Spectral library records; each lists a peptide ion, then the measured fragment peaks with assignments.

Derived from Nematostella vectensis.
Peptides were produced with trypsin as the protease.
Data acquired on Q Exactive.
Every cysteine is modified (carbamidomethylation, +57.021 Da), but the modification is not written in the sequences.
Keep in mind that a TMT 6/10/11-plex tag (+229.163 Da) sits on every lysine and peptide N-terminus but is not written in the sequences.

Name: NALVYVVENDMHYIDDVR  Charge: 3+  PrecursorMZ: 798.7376
m=102.054 h=2 = imm(E)
m=104.053 h=4 = imm(M)
m=110.071 h=45 = imm(H)
m=112.086 h=1 = imm(R-NH3)
m=136.075 h=41 = imm(Y)
m=142.097 h=3
m=157.107 h=1 = y1-H2O
m=158.092 h=3 = y1-NH3
m=166.060 h=1
m=171.148 h=2 = VV-CO internal
m=175.118 h=19 = y1
m=199.143 h=2 = VV internal
m=201.122 h=2 = VE-CO internal
m=226.081 h=2
m=229.117 h=4 = VE internal
m=230.076 h=2 = ND internal
m=230.169 h=5 = tag ion
m=235.143 h=4 = VY-CO internal
m=249.159 h=2
m=252.079 h=1
m=257.159 h=5 = y2-NH3
m=258.120 h=1
m=263.138 h=3 = VY internal
m=269.105 h=5 = MH internal
m=273.133 h=4 = HY-CO internal
m=274.186 h=100 = y2
m=301.128 h=6 = HY internal
m=316.217 h=1 = a1
m=341.107 h=2 = END-H2O internal
m=344.211 h=6 = b1
m=359.118 h=3 = END internal
m=387.253 h=3 = a2
m=389.212 h=11 = y3
m=415.248 h=15 = b2
m=432.168 h=2 = MHY internal
m=458.186 h=3 = VEND internal
m=481.214 h=2
m=500.337 h=2 = a3
m=504.239 h=3 = y4
m=528.332 h=32 = b3
m=599.406 h=3 = a4
m=617.322 h=9 = y5
m=626.395 h=2
m=627.399 h=54 = b4
m=644.264 h=4
m=762.466 h=3 = a5
m=780.384 h=18 = y6
m=790.462 h=44 = b5
m=861.535 h=2 = a6
m=889.530 h=28 = b6
m=917.442 h=15 = y7
m=988.598 h=9 = b7
m=1048.482 h=8 = y8
m=1117.639 h=3 = b8
m=1163.511 h=3 = y9
m=1277.553 h=5 = y10
m=1346.708 h=8 = b10
m=1388.581 h=2 = y11-H2O
m=1406.593 h=5 = y11
m=1477.749 h=3 = b11
m=1505.662 h=3 = y12
m=1614.807 h=3 = b12
m=1777.878 h=1 = b13
m=2121.009 h=1 = b16
Assignment confidence: very strong

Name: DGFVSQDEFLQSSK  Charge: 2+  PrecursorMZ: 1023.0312
m=100.102 h=4
m=120.080 h=10 = imm(F)
m=138.054 h=6
m=140.046 h=37
m=150.054 h=5
m=158.135 h=4
m=164.046 h=5
m=168.065 h=10
m=173.149 h=4
m=176.159 h=13
m=182.057 h=4
m=188.159 h=10
m=204.086 h=5
m=230.169 h=100 = tag ion
m=247.196 h=4
m=266.077 h=4
m=273.211 h=8
m=289.093 h=5
m=307.104 h=12
m=325.114 h=9
m=345.195 h=50 = b1
m=355.192 h=5
m=369.208 h=5
m=376.274 h=35 = y1
m=402.217 h=23 = b2
m=463.305 h=34 = y2
m=521.290 h=35 = a3
m=549.284 h=70 = b3
m=550.337 h=48 = y3
m=620.358 h=22 = a4
m=648.352 h=46 = b4
m=660.385 h=4 = y4-H2O
m=661.370 h=9 = y4-NH3
m=678.395 h=37 = y4
m=717.373 h=5 = b5-H2O
m=735.384 h=19 = b5
m=752.410 h=4
m=791.479 h=24 = y5
m=835.450 h=6 = a6
m=845.428 h=4 = b6-H2O
m=863.441 h=12 = b6
m=938.547 h=19 = y6
m=978.467 h=59 = b7
m=1049.576 h=7 = y7-H2O
m=1067.588 h=35 = y7
m=1079.516 h=7 = a8
m=1107.511 h=31 = b8
m=1182.615 h=17 = y8
m=1226.579 h=9 = a9
m=1254.579 h=25 = b9
m=1310.671 h=8 = y9
m=1339.662 h=4 = a10
m=1367.660 h=20 = b10
m=1397.703 h=33 = y10
m=1495.720 h=15 = b11
m=1496.768 h=13 = y11
m=1582.753 h=6 = b12
m=1700.860 h=14 = y13
m=1815.889 h=7
m=1869.906 h=7
m=1886.917 h=8
m=1887.921 h=36
m=2009.018 h=4
m=2027.038 h=29
Assignment confidence: very strong

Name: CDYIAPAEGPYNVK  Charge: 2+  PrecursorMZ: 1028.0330
m=110.071 h=5
m=136.075 h=8 = imm(Y)
m=138.054 h=9
m=140.046 h=72
m=150.054 h=12
m=158.135 h=4
m=164.046 h=12
m=168.065 h=19
m=169.096 h=4 = AP internal
m=171.076 h=5
m=175.118 h=6
m=176.159 h=17
m=182.057 h=8
m=186.075 h=5
m=188.159 h=12
m=204.086 h=5
m=230.169 h=86 = tag ion
m=248.180 h=6
m=266.078 h=13
m=284.088 h=10
m=289.093 h=10
m=298.139 h=5 = PAE internal
m=307.104 h=27
m=325.114 h=18
m=351.198 h=10
m=355.160 h=5 = PAEG internal
m=355.193 h=13
m=362.203 h=10 = a1
m=369.208 h=17
m=375.165 h=5 = PYN internal
m=376.274 h=64 = y1
m=390.199 h=19 = b1
m=433.240 h=6
m=475.343 h=24 = y2
m=487.167 h=4
m=505.226 h=100 = b2
m=513.252 h=4
m=531.256 h=4
m=554.277 h=7
m=589.385 h=19 = y3
m=640.293 h=16 = a3
m=668.288 h=88 = b3
m=716.331 h=4
m=729.318 h=4
m=753.377 h=21 = a4
m=780.387 h=4
m=781.372 h=67 = b4
m=824.413 h=8 = a5
m=849.499 h=15 = y5
m=852.409 h=73 = b5
m=906.520 h=35 = y6
m=1020.497 h=7 = b7
m=1035.564 h=10 = y7
m=1046.527 h=7
m=1106.606 h=4 = y8
m=1149.541 h=11 = b8
m=1186.629 h=5 = y9-NH3
m=1203.652 h=49 = y9
m=1206.567 h=5 = b9
m=1274.688 h=22 = y10
m=1551.838 h=11
m=1723.954 h=7
m=1897.925 h=16
m=2038.053 h=7
Assignment confidence: very strong

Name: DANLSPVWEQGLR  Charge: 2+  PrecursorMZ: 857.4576
m=110.071 h=10
m=112.087 h=8 = imm(R-NH3)
m=115.086 h=5
m=116.070 h=5
m=120.080 h=10
m=140.046 h=21
m=158.092 h=17 = y1-NH3
m=168.065 h=5
m=169.133 h=7 = PV-CO internal
m=175.118 h=57 = y1
m=176.159 h=15
m=188.159 h=11
m=197.127 h=7 = PV internal
m=230.169 h=100 = tag ion
m=248.179 h=8
m=271.175 h=6 = y2-NH3
m=273.211 h=13
m=297.118 h=5
m=307.104 h=5
m=316.128 h=6 = WE internal
m=328.196 h=7 = y3-NH3
m=345.195 h=65 = b1
m=345.222 h=8 = y3
m=356.693 h=8
m=376.274 h=52
m=388.238 h=16 = a2
m=416.232 h=27 = b2
m=433.259 h=6
m=456.255 h=10 = y4-NH3
m=473.281 h=41 = y4
m=502.279 h=12 = a3
m=512.247 h=8 = PVWE internal
m=523.341 h=21
m=530.275 h=59 = b3
m=602.323 h=8 = y5
m=610.373 h=23
m=615.363 h=26 = a4
m=643.358 h=40 = b4
m=702.394 h=11 = a5
m=712.380 h=15 = b5-H2O
m=730.389 h=61 = b5
m=757.441 h=32
m=771.374 h=6 = y6-NH3
m=788.400 h=12 = y6
m=809.432 h=5 = b6-H2O
m=827.443 h=7 = b6
m=898.514 h=12 = a7
m=926.509 h=41 = b7
m=967.498 h=6 = y8-NH3
m=984.521 h=56 = y8
m=1071.553 h=45 = y9
m=1084.596 h=6 = a8
m=1112.584 h=10 = b8
m=1184.636 h=18 = y10
m=1241.632 h=11 = b9
m=1281.654 h=7 = y11-NH3
m=1298.679 h=21 = y11
m=1369.714 h=54
m=1484.743 h=16
m=1538.757 h=11
m=1555.780 h=27
m=1556.777 h=91
m=1677.885 h=9
m=1695.894 h=19
Assignment confidence: very strong

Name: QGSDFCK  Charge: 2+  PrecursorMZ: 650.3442
m=100.103 h=3
m=101.071 h=4 = imm(Q)
m=102.055 h=3
m=110.071 h=7
m=115.086 h=7
m=120.081 h=3 = imm(F)
m=133.060 h=9
m=136.075 h=20
m=140.046 h=4
m=158.135 h=5
m=175.118 h=5
m=176.159 h=22
m=188.159 h=14
m=204.097 h=3
m=219.146 h=3
m=226.118 h=6
m=230.169 h=100 = tag ion
m=235.107 h=3
m=247.196 h=5
m=248.179 h=13
m=330.232 h=14 = a1
m=347.860 h=4
m=351.730 h=5
m=358.227 h=29 = b1
m=376.274 h=21 = y1
m=389.256 h=3
m=409.894 h=3
m=415.248 h=4 = b2
m=428.232 h=3
m=447.312 h=4
m=447.910 h=6
m=492.231 h=3
m=502.281 h=6 = b3
m=514.296 h=3
m=518.297 h=3 = y2-H2O
m=521.288 h=16
m=536.305 h=16 = y2
m=544.364 h=14
m=545.322 h=3
m=571.278 h=3
m=586.375 h=16
m=614.337 h=3
m=617.306 h=35 = b4
m=633.326 h=13
m=679.873 h=10
m=683.372 h=31 = y3
m=764.374 h=8 = b5
m=785.321 h=3
m=798.396 h=5 = y4
m=885.426 h=4 = y5
m=896.406 h=4 = a6
m=924.402 h=7 = b6
m=942.453 h=28 = y6
m=985.411 h=4
m=1053.486 h=5
m=1070.512 h=11
m=1106.519 h=3
m=1112.514 h=3
m=1124.520 h=16
m=1139.639 h=2
m=1141.547 h=40
m=1142.542 h=91
m=1208.655 h=3
m=1281.660 h=5
Assignment confidence: very strong